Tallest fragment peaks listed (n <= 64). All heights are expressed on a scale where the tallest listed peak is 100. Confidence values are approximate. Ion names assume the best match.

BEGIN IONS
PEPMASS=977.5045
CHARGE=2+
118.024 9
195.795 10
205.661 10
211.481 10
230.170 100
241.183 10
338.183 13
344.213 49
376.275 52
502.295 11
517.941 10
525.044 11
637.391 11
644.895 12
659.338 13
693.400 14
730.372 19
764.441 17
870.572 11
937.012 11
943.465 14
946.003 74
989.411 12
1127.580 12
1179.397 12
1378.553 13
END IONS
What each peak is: whole tag 230.17, b1 344.21, y1 376.28, a2 502.30, b3 659.34, y4 693.40, b4 730.37, y5 764.44, b6-NH3 989.41
Possible identities:
- [TMT6plex]-NWEAM[Oxidation]EALASTEK[TMT6plex] | confident, 99%
PTMs: a TMT 6/10/11-plex tag on the N-terminus, oxidation on M5 and a TMT 6/10/11-plex tag on K13; Elemental formula: C79[13C]8H138N18[15N]2O28S; Share of listed intensity explained: 53%; Backbone bonds with an ion: 6 of 12; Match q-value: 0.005; Measured neutral mass: 1952.994 Da

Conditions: Source organism: Homo sapiens. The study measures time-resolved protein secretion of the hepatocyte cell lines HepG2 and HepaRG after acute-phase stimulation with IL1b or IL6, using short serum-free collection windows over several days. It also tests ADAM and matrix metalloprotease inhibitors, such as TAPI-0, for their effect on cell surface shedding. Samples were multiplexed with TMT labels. Sample conditions: material: secretome (cell culture supernatant). Cleavage enzyme: trypsin. The measurements were made on Q Exactive.